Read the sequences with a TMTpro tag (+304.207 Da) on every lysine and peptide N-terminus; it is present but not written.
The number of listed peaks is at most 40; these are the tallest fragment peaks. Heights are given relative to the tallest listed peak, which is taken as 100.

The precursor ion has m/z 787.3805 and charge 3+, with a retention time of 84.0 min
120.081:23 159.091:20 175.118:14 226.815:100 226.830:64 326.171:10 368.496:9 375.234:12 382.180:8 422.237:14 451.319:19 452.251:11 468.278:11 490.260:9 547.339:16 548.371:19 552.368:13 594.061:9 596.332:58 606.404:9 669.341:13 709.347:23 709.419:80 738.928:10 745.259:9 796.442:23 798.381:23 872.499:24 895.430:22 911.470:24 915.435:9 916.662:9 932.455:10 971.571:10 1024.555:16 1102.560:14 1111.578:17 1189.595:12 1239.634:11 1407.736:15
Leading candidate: M[Oxidation]QEWFESGLQQWDISR - firm, 99%
Modified residues: oxidation on M1; Chemical formula: C99[13C]7H155N25[15N]2O32S; Intensity explained: 22%; Backbone bonds with an ion: 9 of 15; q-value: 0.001; Neutral mass: 2359.120 Da
Annotated peaks:
120.081 23 Imm-F
159.091 20 Imm-W
175.118 14 y1
226.815 100 n/a
226.830 64 n/a
326.171 10 n/a
368.496 9 n/a
375.234 12 y3
382.180 8 n/a
422.237 14 n/a
451.319 19 n/a
452.251 11 b1
468.278 11 n/a
490.260 9 y4
547.339 16 n/a
548.371 19 n/a
552.368 13 n/a
594.061 9 n/a
596.332 58 n/a
606.404 9 n/a
669.341 13 n/a
709.347 23 b3
709.419 80 n/a
738.928 10 n/a
745.259 9 n/a
796.442 23 n/a
798.381 23 n/a
872.499 24 n/a
895.430 22 b4
911.470 24 n/a
915.435 9 y7-NH3
916.662 9 n/a
932.455 10 y7
971.571 10 n/a
1024.555 16 n/a
1102.560 14 y9
1111.578 17 n/a
1189.595 12 y10
1239.634 11 n/a
1407.736 15 n/a
Likely also present: YGAIPINFDEDSDPAQSIIEQTAGHR/4 at m/z 787.89, with b3 596.332, y6 669.341, b4 709.419, y7 798.381, y8 911.470, y9 1024.555, y10 1111.578, y11 1239.634, y13 1407.736

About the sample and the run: The sample was digested using trypsin. MS/MS acquired on Orbitrap Fusion Lumos.